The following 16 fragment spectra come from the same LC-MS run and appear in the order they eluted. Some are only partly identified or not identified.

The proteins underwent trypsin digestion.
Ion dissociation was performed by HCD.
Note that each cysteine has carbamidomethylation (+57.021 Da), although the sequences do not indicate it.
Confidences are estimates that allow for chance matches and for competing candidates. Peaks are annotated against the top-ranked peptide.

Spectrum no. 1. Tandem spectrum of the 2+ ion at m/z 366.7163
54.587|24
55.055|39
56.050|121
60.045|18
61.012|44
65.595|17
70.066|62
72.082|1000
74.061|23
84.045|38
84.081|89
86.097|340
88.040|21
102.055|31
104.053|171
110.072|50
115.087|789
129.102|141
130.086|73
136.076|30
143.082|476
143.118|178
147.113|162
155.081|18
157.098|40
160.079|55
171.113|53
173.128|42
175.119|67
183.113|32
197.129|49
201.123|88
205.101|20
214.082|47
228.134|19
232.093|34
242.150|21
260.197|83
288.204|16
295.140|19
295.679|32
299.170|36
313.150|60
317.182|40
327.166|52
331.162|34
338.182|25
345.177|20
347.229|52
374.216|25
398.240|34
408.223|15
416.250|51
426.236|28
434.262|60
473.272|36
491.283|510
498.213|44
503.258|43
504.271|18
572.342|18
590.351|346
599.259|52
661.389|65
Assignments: y1 +K = 147.113, y2 +I = 260.197, y3 +S = 347.229, y4 +S = 434.262, y5 +G = 491.283, y6 +V = 590.351, y6 2+ = 295.679, y7 +A = 661.389, b2 +AA = 143.082, b3 +V = 242.150, b4 +G = 299.170, y1-H2O = 129.102, y1-NH3 = 130.086, y4-H2O = 416.250, y5-H2O = 473.272, y6-H2O = 572.342, a2 = 115.087, internal AV-CO = 143.118, internal VG = 157.098, internal AV = 171.113, internal SI-CO = 173.128, internal SI-H2O = 183.113, internal SI = 201.123, internal GSS-H2O = 214.082, internal AVG = 228.134, internal GSS = 232.093, internal VGSS = 331.162, internal GSSI = 345.177, imm S = 60.045, imm V = 72.082, imm K-NH3 = 84.081, imm L/I = 86.097
Likeliest peptide: AAVGSSIK
Probability: 99%
Competing matches: none
Elemental formula: C31H57N9O11 | Cleavage: one end was not made by the enzyme

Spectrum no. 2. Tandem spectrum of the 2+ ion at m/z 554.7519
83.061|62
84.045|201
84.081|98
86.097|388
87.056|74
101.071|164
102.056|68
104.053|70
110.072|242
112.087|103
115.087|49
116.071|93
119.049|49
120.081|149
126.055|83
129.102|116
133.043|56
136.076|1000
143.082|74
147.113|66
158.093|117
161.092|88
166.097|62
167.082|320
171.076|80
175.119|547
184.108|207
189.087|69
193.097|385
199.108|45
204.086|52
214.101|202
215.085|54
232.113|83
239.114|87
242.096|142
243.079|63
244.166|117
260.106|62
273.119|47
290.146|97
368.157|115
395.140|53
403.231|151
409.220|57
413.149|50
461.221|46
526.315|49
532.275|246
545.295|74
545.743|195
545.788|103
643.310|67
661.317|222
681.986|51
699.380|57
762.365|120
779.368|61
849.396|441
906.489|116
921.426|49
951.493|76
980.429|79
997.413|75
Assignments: y1 +R = 175.119, y2 +D = 290.146, y3 +I = 403.231, y4 +E = 532.275, y5 +E = 661.317, y6 +T = 762.365, y7 +S = 849.396, y8 +M = 980.429, b2 +QM = 260.106, y1-NH3 = 158.093, y2-NH3 = 273.119, y5-H2O = 643.310, b2-H2O = 242.096, b2-NH3 = 243.079, a1 = 101.071, a2 = 232.113, precursor-H2O 2+ = 545.743, imm E-H2O = 84.045, imm L/I = 86.097, imm E = 102.056, imm M = 104.053, imm R-NH3 = 112.087
Likeliest peptide: QMSTEEIDR
Probability: 99%
Competing matches: none
Elemental formula: C43H73N13O19S | Cleavage: one end was not made by the enzyme

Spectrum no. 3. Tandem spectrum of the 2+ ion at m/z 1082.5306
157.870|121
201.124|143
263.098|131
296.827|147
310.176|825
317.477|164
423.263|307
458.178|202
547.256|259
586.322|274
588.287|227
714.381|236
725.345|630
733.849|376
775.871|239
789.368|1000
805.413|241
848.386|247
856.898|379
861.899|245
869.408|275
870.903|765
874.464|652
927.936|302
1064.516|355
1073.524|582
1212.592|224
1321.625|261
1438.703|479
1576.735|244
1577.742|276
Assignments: y2 +YK = 310.176, y3 +I = 423.263, y4 +Y = 586.322, y5 +Q = 714.381, y12 = 1438.703, b2 +VT = 201.124, b6 = 588.287, b7 +H = 725.345, b9 +GS = 869.408, b11 2+ +HS = 547.256, b13 +VE = 1321.625, b15 +QQ = 1577.742, b15 2+ = 789.368, b16 2+ +Y = 870.903, b16-H2O 2+ = 861.899, precursor-NH3 2+ = 1073.524
Likeliest peptide: VTATNTHGSHSVEQQYIYK at M+1
Probability: 99%
Competing matches: none
Elemental formula: C94H143N27O32

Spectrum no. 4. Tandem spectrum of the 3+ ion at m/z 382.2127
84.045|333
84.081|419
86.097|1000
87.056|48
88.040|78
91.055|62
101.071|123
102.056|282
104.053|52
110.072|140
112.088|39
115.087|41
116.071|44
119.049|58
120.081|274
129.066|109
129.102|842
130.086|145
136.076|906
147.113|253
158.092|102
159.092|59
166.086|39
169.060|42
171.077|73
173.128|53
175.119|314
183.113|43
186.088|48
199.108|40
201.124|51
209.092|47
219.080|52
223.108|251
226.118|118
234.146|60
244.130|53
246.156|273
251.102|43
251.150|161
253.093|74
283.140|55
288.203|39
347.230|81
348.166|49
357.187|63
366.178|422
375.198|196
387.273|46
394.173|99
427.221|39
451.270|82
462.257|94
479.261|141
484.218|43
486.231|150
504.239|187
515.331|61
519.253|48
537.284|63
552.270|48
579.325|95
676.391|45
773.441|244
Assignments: y1 +K = 147.113, y3 +SL = 347.230, y4 +D = 462.257, y6 +TL = 676.391, y7 +P = 773.441, y8 2+ +K = 451.270, b2 +AG = 129.066, y1-H2O = 129.102, y1-NH3 = 130.086, b5-H2O 2+ = 226.118, a2 = 101.071, internal PTLD = 427.221, imm K-NH3 = 84.081, imm L/I = 86.097, imm D = 88.040
Likeliest peptide: AGDKPTLDSLK
Probability: 99%
Competing matches: none
Elemental formula: C49H85N13O18 | Cleavage: one end was not made by the enzyme

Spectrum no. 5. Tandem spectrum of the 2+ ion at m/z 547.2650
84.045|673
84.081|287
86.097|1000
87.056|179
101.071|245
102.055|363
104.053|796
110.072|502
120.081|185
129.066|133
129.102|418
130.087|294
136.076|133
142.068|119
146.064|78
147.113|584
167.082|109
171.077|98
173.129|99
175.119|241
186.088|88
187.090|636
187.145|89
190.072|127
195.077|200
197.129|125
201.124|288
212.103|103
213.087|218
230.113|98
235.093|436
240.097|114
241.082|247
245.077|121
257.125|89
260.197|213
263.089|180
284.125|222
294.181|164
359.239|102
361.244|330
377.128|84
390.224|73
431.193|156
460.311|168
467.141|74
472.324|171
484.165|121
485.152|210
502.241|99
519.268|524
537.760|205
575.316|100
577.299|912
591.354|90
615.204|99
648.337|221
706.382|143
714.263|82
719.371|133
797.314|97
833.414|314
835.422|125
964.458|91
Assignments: y1 +K = 147.113, y2 +L = 260.197, y3 +T = 361.244, y4 +V = 460.311, y5 +M = 591.354, y6 +D = 706.382, y7 +E = 835.422, y8 +E = 964.458, y1-H2O = 129.102, y1-NH3 = 130.087, b2-H2O = 240.097, b2-NH3 = 241.082, b4-H2O = 484.165, b4-NH3 = 485.152, b5-H2O = 615.204, a1 = 101.071, a2 = 230.113, precursor-H2O 2+ = 537.760, imm E-H2O = 84.045, imm K-NH3 = 84.081, imm L/I = 86.097, imm E = 102.055, imm M = 104.053
Likeliest peptide: QEEDMVTLK at M+1
Probability: 90%
Competing matches: none
Elemental formula: C45H77N11O18S

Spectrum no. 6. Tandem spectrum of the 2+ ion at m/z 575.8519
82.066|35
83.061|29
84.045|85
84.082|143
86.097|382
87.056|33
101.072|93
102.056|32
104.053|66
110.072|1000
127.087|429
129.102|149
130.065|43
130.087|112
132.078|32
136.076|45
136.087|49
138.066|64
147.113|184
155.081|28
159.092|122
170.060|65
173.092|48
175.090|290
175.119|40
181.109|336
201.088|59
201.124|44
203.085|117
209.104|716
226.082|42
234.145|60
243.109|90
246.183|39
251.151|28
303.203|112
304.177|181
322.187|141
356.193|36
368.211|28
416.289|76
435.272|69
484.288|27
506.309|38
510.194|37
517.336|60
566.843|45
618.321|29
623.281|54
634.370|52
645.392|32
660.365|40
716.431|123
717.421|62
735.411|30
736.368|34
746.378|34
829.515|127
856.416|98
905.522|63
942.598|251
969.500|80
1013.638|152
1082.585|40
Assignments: y1 +K = 147.113, y2 +V = 246.183, y3 +G = 303.203, y4 +L = 416.289, y5 +T = 517.336, y6 +Q = 645.392, y7 +A = 716.431, y8 +L = 829.515, y9 +L = 942.598, y10 +A = 1013.638, b2 +HA = 209.104, b3 +L = 322.187, b4 +L = 435.272, b5 +A = 506.309, b6 +Q = 634.370, b7 +T = 735.411, b7 2+ = 368.211, b9 +LG = 905.522, y1-H2O = 129.102, y1-NH3 = 130.087, b3-H2O = 304.177, a2 = 181.109, precursor-H2O 2+ = 566.843, imm Q-NH3 = 84.045, imm K-NH3 = 84.082, imm L/I = 86.097, imm Q = 101.072, imm H = 110.072
Likeliest peptide: HALLAQTLGVK
Probability: 99%
Competing matches: none
Elemental formula: C52H91N15O14 | Cleavage: one end was not made by the enzyme

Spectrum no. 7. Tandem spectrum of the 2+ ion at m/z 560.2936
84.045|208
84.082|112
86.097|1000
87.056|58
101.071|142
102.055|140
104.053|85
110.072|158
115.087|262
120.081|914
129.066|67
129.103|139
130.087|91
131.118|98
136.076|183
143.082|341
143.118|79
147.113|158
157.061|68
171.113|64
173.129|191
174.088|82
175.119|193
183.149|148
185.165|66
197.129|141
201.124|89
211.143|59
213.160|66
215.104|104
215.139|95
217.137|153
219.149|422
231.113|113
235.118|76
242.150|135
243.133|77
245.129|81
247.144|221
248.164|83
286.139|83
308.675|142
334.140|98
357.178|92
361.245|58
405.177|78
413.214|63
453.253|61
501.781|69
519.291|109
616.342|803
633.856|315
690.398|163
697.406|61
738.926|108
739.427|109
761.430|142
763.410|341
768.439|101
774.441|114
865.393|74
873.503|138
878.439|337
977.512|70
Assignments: y1 +R = 175.119, y5 = 519.291, y6 +P = 616.342, y6 2+ = 308.675, y7 +F = 763.410, y8 +D = 878.439, y9 +V = 977.512, b2 +AA = 143.082, b3 +V = 242.150, b4 +D = 357.178, a2 = 115.087, internal AV-CO = 143.118, internal AV = 171.113, internal SL-CO = 173.129, internal SL = 201.124, internal VD = 215.104, internal FP = 245.129, internal AVD = 286.139, imm L/I = 86.097, imm F = 120.081
Likeliest peptide: AAVDFPSGSLR
Probability: 99%
Competing matches: none
Elemental formula: C49H78N14O16 | Cleavage: one end was not made by the enzyme

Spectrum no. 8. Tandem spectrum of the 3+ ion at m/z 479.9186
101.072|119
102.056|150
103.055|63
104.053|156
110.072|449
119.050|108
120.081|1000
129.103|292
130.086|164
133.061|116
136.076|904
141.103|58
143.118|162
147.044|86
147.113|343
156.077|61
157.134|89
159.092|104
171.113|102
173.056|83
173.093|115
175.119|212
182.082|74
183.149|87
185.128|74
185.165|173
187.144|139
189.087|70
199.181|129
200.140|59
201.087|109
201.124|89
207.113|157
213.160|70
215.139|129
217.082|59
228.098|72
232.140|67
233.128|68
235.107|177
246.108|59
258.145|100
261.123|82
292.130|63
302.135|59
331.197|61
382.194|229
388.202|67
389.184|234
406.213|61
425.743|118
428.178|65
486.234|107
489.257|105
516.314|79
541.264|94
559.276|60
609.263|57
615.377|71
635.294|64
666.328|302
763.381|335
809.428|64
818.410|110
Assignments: y1 +K = 147.113, y3 +QM = 406.213, y5 +PY = 666.328, y6 +P = 763.381, y6 2+ = 382.194, b2 +AE = 201.087, b3 +T = 302.135, b6 +SGL = 559.276, y1-H2O = 129.103, y1-NH3 = 130.086, y3-H2O = 388.202, y3-NH3 = 389.184, b5-H2O = 428.178, b6-H2O = 541.264, a2 = 173.093, internal TSG-H2O = 228.098, internal TSG = 246.108, internal SGL = 258.145, internal PPYQ = 486.234, imm Q = 101.072, imm E = 102.056, imm M = 104.053, imm Y = 136.076
Likeliest peptide: AETSGLIPPYQMK at M+3
Probability: 99%
Competing matches: none
Elemental formula: C64H103N15O20S

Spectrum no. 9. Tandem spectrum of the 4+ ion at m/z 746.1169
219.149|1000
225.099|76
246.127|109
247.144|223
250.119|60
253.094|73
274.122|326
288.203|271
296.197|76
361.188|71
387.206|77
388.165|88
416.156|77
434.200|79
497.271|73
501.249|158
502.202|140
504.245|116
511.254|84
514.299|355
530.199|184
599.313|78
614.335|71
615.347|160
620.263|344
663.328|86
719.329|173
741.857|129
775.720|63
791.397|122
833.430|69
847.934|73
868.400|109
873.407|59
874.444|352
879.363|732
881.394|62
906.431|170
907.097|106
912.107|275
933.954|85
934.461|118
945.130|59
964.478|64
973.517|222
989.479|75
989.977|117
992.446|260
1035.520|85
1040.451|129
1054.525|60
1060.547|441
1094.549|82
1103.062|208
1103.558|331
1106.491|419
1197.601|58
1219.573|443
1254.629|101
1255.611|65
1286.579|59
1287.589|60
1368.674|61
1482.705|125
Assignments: y2 +LR = 288.203, y4 +PE = 514.299, y5 +T = 615.347, y7 +QM = 874.444, y8 +V = 973.517, y9 +S = 1060.547, y10 +H = 1197.601, y10 2+ = 599.313, y11 +G = 1254.629, y12 +N = 1368.674, y13 +N = 1482.705, y13 2+ = 741.857, y14 2+ +V = 791.397, y15 2+ +I = 847.934, y17 2+ +GD = 933.954, y19 2+ +IQ = 1054.525, y20 2+ +P = 1103.062, y24 3+ = 912.107, y25 3+ +V = 945.130, b2 +FV = 247.144, b3 +N = 361.188, b11 = 1286.579, y4-NH3 = 497.271, y18-NH3 2+ = 989.479, y20-NH3 2+ = 1094.549, a2 = 219.149, internal HS = 225.099, internal DH = 253.094, internal YDH = 416.156, internal PIQGD = 511.254, internal NYDH = 530.199, y17 2+ isotope = 934.461, y18-NH3 2+ isotope = 989.977, y20 2+ isotope = 1103.558, b11 isotope = 1287.589
Likeliest peptide: FVNYDHPIQGDIVNNGHSVQMTPELR at M+1
Probability: 99%
Competing matches: none
Elemental formula: C130H198N38O41S

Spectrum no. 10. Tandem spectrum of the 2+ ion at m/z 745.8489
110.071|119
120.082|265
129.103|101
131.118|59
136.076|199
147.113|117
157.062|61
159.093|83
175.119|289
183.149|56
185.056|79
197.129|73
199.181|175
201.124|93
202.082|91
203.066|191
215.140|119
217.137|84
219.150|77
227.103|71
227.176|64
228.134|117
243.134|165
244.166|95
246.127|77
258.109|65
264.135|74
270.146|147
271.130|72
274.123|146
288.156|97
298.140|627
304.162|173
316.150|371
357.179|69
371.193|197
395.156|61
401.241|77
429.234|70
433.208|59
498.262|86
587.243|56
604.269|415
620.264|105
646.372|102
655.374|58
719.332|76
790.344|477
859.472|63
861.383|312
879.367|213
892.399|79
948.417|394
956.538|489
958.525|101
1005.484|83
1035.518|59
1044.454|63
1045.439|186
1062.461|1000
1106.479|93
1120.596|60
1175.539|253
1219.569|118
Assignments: y1 +R = 175.119, y2 +E = 304.162, y3 +E = 433.208, y5 +GN = 604.269, y6 +W = 790.344, y7 +A = 861.383, y8 +S = 948.417, y9 +N = 1062.461, y10 +I = 1175.539, b2 +N(deam)S = 203.066, b3 +L = 316.150, b4 +I = 429.234, y5-NH3 = 587.243, y9-H2O = 1044.454, y9-NH3 = 1045.439, b2-H2O = 185.056, b3-H2O = 298.140, a3 = 288.156, a4 = 401.241, internal LI-CO = 199.181, internal SL = 201.124, internal NS = 202.082, internal LI = 227.176, internal IN = 228.134, imm W = 159.093
Likeliest peptide: N(deam)SLINSAWGNEER
Probability: 98%
Competing matches: none
Elemental formula: C62H95N19O24

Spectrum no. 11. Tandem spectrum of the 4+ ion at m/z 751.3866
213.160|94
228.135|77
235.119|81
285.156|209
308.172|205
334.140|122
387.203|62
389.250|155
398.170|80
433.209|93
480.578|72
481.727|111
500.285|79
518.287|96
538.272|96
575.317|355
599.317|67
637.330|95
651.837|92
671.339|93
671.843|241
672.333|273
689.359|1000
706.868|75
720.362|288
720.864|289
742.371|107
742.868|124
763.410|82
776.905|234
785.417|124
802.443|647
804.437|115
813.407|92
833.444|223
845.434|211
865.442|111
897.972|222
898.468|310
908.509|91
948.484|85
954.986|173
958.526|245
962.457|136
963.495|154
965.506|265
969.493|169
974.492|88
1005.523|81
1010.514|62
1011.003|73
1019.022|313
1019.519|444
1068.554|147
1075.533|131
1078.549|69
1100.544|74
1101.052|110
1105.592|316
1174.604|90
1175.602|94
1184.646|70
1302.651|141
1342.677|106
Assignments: y3 +TIR = 389.250, y4 +E = 518.287, y5 +G = 575.317, y6 +N = 689.359, y7 +L = 802.443, y8 +Y = 965.506, y25 3+ = 963.495, b3 +LGH = 308.172, b6 +PHE = 671.339, b9 +YGA = 962.457, b9 2+ = 481.727, b10 +L = 1075.533, b10 2+ = 538.272, b11 +V = 1174.604, b12 +Q = 1302.651, b12 2+ = 651.837, b13 2+ +H = 720.362, b13 3+ = 480.578, b14 2+ +I = 776.905, b15 2+ +I = 833.444, b16 2+ +E = 897.972, b17 2+ +N = 954.986, b18 2+ +Q = 1019.022, b19 2+ +Y = 1100.544, y4-H2O = 500.285, y6-NH3 = 672.333, y7-NH3 = 785.417, y8-NH3 = 948.484, b18-NH3 2+ = 1010.514, internal LV = 213.160, internal VQ = 228.135, internal HP = 235.119, internal LNG = 285.156, b13 2+ isotope = 720.864, b16 2+ isotope = 898.468, b18 2+ isotope = 1019.519, b19 2+ isotope = 1101.052, b11 isotope = 1175.602
Likeliest peptide: LGHPHEYGALVQHIIENQYLNGETIR at M+1
Probability: 75%
Competing matches: LGHPHEYGALVQHIIENQ(deam)YLNGETIR (confidence 15%); LGHPHEYGALVQHIIEN(deam)QYLNGETIR (confidence 5%)

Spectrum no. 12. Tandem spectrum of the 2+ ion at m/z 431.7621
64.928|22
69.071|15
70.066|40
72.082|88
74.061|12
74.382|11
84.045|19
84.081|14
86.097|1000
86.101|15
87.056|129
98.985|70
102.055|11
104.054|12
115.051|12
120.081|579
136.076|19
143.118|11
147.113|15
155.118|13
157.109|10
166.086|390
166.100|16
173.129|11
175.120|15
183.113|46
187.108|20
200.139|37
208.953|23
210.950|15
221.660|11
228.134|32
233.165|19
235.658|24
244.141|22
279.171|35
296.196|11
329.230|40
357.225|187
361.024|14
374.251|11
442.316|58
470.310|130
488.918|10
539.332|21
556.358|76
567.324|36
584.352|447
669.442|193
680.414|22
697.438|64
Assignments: y1 +F = 166.086, y2 +L = 279.171, b2 +RS = 244.141, b3 +I = 357.225, b4 +L = 470.310, b4 2+ = 235.658, b5 +N = 584.352, b6 +L = 697.438, b5-NH3 = 567.324, b6-NH3 = 680.414, a3 = 329.230, a4 = 442.316, a5 = 556.358, a6 = 669.442, internal LN-CO = 200.139, internal LN = 228.134, imm L/I = 86.097, imm N = 87.056, imm F = 120.081
Likeliest peptide: RSILNLF
Probability: 95%
Competing matches: none
Elemental formula: C40H67N11O10 | Cleavage: one end was not made by the enzyme

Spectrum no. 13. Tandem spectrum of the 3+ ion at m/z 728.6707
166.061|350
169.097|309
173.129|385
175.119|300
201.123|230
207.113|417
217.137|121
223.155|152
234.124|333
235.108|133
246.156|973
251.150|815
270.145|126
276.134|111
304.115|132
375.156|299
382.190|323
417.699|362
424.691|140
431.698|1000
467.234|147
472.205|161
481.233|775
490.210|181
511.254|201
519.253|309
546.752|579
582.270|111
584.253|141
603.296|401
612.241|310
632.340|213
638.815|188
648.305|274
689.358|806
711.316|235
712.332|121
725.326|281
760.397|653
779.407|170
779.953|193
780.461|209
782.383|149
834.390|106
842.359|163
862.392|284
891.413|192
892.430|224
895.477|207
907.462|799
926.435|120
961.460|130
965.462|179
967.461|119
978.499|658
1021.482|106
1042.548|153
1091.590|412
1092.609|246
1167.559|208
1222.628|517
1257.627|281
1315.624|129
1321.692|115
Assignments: y4 = 511.254, y5 +H = 648.305, y7 +ML = 892.430, y9 +FQ = 1167.559, y15 2+ = 926.435, b2 +YA = 235.108, a2 = 207.113
Likeliest peptide: YAPATSDYFFQMLHSYNK at M+1
Probability: 80%
Competing matches: none of these (confidence 20%)

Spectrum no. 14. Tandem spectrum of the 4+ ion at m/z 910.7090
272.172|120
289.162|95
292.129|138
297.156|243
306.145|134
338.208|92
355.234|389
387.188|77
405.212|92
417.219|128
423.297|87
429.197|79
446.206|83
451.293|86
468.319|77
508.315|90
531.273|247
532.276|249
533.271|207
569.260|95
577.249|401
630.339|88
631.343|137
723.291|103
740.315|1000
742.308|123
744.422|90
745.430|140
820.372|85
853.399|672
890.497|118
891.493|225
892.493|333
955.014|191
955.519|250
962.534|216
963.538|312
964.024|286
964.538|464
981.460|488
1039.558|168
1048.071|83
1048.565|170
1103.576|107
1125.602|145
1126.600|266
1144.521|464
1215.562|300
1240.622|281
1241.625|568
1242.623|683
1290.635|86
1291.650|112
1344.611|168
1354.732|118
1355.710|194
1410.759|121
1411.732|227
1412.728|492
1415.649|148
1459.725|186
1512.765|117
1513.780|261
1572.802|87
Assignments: y2 +NR = 289.162, y3 +Q = 417.219, y4 +C = 577.249, y5 +Y = 740.315, y6 +I = 853.399, y7 +Q = 981.460, y8 +Y = 1144.521, y9 +A = 1215.562, y10 +E = 1344.611, y11 +A = 1415.649, b3 +QLL = 355.234, b4 +I = 468.319, b17 2+ = 964.024, b19 2+ +PA = 1048.071, y5-NH3 = 723.291, b3-NH3 = 338.208, b4-NH3 = 451.293, b5-NH3 = 508.315, b17-H2O 2+ = 955.014, b19-NH3 2+ = 1039.558, b20-NH3 2+ = 1103.576, internal YQ = 292.129, internal PAQ = 297.156, internal YQI = 405.212, internal PNIED = 569.260, b17-H2O 2+ isotope = 955.519, b19 2+ isotope = 1048.565
Likeliest peptide: QLLIGIQDLLNHPNIEDPAQAEAYQIYCQNR at M+2
Probability: 75%
Competing matches: none of these (confidence 25%)

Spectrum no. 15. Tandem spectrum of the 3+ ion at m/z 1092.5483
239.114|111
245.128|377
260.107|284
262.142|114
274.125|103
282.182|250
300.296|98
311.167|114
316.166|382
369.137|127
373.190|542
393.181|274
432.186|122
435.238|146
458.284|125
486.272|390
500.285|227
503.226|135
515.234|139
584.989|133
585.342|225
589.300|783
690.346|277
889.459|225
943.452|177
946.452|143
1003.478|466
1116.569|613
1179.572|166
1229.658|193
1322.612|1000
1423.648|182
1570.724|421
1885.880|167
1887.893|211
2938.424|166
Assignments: y2 +DK = 262.142, y3 +M = 393.181, y5 +PV = 589.300, y6 +T = 690.346, y8 +AQ = 889.459, y9 +N = 1003.478, y10 +L = 1116.569, y11 +I = 1229.658, b2 +VC = 260.107, b3 +L = 373.190, b4 +I = 486.272, b5 +V = 585.342, internal PYGN = 432.186, internal PYGNA = 503.226
Likeliest peptide: VCLIVIDGWGVSEDPYGNAILNAQTPVMDK at M+1
Probability: 90%
Competing matches: none
Elemental formula: C145H228N36O46S2

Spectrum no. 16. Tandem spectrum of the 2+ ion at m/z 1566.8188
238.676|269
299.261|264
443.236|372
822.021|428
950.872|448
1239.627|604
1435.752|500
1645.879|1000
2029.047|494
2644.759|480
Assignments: y11 = 1239.627, y13 +PV = 1435.752, y15 +PI = 1645.879
Likeliest peptide: FTNEVDVGQIGINVPIPVPLPMFSFTGSR at M+1
Probability: 55%
Competing matches: none of these (confidence 45%)